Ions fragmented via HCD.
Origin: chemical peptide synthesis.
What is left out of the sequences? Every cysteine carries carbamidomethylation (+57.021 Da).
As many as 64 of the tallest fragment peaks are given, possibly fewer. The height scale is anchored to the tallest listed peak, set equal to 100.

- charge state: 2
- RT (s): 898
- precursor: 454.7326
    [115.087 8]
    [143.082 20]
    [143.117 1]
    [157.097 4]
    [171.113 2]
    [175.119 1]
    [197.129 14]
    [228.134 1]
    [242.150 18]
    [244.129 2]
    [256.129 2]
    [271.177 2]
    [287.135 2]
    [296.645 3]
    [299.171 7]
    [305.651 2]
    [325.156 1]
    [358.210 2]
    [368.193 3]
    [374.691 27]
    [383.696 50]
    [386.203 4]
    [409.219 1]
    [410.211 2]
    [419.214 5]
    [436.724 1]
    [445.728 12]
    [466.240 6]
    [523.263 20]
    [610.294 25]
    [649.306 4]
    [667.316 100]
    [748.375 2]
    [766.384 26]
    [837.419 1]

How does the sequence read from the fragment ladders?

Given a precursor m/z of 454.7326 and a charge of 2+, the neutral mass equals 907.451 Da.

y series, reading in from the C-terminus, initial value water plus a proton (19.018):
y1 175.119: +156.101 = R
y3 409.219: +234.100 = possibly A + Y, or F + S, or H + P (order not shown)
y4 466.240: +57.021 = G
y5 523.263: +57.023 = G
y6 610.294: +87.031 = S
y7 667.316: +57.022 = G
y8 766.384: +99.068 = V
y9 837.419: +71.035 = A
Step from the final y ion to the whole peptide (MH+): 71.04 = A

b ladder from the N-terminus, baseline proton = 1.007:
b2 143.082: +142.075 = maybe A + A
b3 242.150: +99.068 = V
b4 299.171: +57.021 = G
b5 386.203: +87.032 = S

The steps fix AAVGSGG[234.100 Da]R, where a mass stands for residues that they leave open.

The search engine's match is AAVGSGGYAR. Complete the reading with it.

YA weighs 234.100, for the gap of 234.100.
Peptide mass: 907.451 Da (calculated).

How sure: 0.99
Identified fragments: y1+ (175.119); y3+ (409.219); y4+ (466.240); y5+ (523.263); y6+ (610.294); y6++ (305.651); y7+ (667.316); y8+ (766.384); y8++ (383.696); y9+ (837.419); y9++ (419.214); b2+ (143.082); b3+ (242.150); b4+ (299.171); b5+ (386.203); y6-H2O++ (296.645); y7-H2O+ (649.306); y7-H2O++ (325.156); y8-H2O+ (748.375); y8-H2O++ (374.691); y9-H2O++ (410.211); b5-H2O+ (368.193); a2+ (115.087); a4+ (271.177); a5+ (358.210); parent-H2O++ (445.728); int(AV-CO) (143.117); int(VG) (157.097); int(AV) (171.113); int(AVG) (228.134); int(VGS) (244.129)